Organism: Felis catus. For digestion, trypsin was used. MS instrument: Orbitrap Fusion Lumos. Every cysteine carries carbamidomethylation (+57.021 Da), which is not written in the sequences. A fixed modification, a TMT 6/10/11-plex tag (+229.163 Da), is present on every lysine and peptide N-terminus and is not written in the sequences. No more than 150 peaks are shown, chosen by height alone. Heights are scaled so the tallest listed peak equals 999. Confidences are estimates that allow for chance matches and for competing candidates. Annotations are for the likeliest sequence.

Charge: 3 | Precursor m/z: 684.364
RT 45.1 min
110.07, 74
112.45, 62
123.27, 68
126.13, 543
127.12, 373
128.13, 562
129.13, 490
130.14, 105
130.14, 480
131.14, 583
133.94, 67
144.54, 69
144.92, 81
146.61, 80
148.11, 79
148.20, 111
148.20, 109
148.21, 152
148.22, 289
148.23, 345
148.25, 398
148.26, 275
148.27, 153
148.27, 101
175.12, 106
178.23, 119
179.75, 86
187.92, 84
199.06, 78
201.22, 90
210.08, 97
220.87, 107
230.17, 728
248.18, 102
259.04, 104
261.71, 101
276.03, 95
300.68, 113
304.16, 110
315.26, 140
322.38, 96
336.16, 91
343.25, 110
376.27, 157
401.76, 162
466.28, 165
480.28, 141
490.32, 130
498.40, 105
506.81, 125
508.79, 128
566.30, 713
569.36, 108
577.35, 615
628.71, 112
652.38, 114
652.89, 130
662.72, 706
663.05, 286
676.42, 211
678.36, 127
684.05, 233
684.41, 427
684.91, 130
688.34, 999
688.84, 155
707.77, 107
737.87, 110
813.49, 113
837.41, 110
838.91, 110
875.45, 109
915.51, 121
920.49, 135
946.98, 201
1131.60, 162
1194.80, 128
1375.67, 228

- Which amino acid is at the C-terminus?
  It is lysine (K).

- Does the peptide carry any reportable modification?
  No.

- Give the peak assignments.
  376.27 -> y1 | 490.32 -> y2 | 577.35 -> y3 | 676.42 -> y4 | 920.49 -> y6 | 480.28 -> b6²⁺ | 508.79 -> b7²⁺ | 1131.60 -> b8 | 566.30 -> b8²⁺ | 1375.67 -> b10 | 688.34 -> b10²⁺ | 737.87 -> b11²⁺ | 569.36 -> b3-NH3 | 813.49 -> b5-NH3 | 678.36 -> prec-H2O³⁺ | 230.17 -> intact tag | 126.13 -> reporter ion | 127.12 -> reporter ion | 128.13 -> reporter ion | 129.13 -> reporter ion | 130.14 -> reporter ion | 130.14 -> reporter ion | 131.14 -> reporter ion | 688.84 -> b10²⁺+i

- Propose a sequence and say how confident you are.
  RISPFEGDEDVSNK
ID confidence: 99%

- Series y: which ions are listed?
  y1, y2, y3, y4 and y6.

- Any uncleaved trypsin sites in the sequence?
  Missed after R1; count 1.